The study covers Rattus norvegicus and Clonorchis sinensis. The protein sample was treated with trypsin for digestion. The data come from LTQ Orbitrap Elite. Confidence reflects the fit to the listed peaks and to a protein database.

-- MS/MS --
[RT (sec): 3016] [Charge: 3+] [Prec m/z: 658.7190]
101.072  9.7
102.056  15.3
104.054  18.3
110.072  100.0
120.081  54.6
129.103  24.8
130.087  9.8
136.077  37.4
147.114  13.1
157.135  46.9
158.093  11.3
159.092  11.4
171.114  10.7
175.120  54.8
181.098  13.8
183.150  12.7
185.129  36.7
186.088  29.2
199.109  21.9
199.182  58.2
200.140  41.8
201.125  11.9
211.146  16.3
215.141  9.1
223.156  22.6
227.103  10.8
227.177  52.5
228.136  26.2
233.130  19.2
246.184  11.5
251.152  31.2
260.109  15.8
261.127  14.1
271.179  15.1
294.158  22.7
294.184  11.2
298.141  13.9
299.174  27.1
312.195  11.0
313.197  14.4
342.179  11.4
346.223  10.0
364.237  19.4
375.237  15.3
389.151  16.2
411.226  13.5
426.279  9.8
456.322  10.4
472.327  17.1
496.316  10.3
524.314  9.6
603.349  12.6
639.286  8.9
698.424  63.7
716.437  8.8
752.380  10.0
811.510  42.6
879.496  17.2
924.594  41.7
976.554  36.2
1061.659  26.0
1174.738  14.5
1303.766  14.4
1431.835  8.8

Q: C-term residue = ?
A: It is arginine (R).

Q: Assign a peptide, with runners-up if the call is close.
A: IANIMQELHLLPEALIR
Est. probability: 0.99

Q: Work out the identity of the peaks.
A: 101.072 Q immonium; 102.056 E immonium; 104.054 M immonium; 110.072 H immonium; 157.135 a2; 158.093 y1-NH3; 175.120 y1; 185.129 b2; 271.179 a3; 298.141 internal PEA; 299.174 b3; 364.237 internal LHL; 389.151 internal MQE; 411.226 internal LPEA; 472.327 y4; 524.314 internal PEALI; 698.424 y6; 811.510 y7; 924.594 y8; 1061.659 y9; 1174.738 y10; 1431.835 y12